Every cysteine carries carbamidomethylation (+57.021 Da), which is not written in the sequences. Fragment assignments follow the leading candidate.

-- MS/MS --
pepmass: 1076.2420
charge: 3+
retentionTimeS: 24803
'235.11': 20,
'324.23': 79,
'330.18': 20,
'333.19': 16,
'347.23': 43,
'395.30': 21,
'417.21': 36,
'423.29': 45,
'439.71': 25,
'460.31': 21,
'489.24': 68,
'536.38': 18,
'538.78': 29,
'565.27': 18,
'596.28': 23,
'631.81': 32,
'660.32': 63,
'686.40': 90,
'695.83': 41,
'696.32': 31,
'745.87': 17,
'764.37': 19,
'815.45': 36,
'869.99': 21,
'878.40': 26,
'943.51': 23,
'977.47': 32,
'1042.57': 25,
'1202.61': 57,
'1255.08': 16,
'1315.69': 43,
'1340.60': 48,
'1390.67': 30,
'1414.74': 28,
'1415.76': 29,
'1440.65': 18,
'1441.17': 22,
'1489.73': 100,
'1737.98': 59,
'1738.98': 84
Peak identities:
y3 +SLK	347.23
y4 +L	460.31
y6 +PE	686.40
y7 +E	815.45
y8 +Q	943.51
y9 +V	1042.57
y10 +C	1202.61
y11 +L	1315.69
y12 +V	1414.74
y15 +PLL	1737.98
b5	565.27
b7 +AQ	764.37
b8 +N	878.40
b8^2+	439.71
b9 +V	977.47
b9^2+	489.24
b10^2+ +V	538.78
b12^2+ +DA	631.81
b13^2+ +G	660.32
b14 +A	1390.67
b14^2+	695.83
b15 +V	1489.73
internal PLL	324.23
internal VPLL	423.29
internal PLLVL	536.38
y15 13C	1738.98
Peptide call: HNAELAQNVVDAGAVPLLVLCVQEPELSLK
Match confidence: almost certain, 99%
Backbone bonds with an ion: 18 of 29; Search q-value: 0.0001; Order not shown by the fragments: H1-L5, A6-Q7, D11-A12, P16-L18, P25-E26, S28-K30

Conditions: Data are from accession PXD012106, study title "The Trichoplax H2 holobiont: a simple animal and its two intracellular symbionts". The biological source of the sample is Trichoplax sp. H2. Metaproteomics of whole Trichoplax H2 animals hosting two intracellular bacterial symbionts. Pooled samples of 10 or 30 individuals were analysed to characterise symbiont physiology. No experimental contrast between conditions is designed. Sample conditions: material: whole animals. Digestion: trypsin. Spectra from Q Exactive, fragmentation method HCD.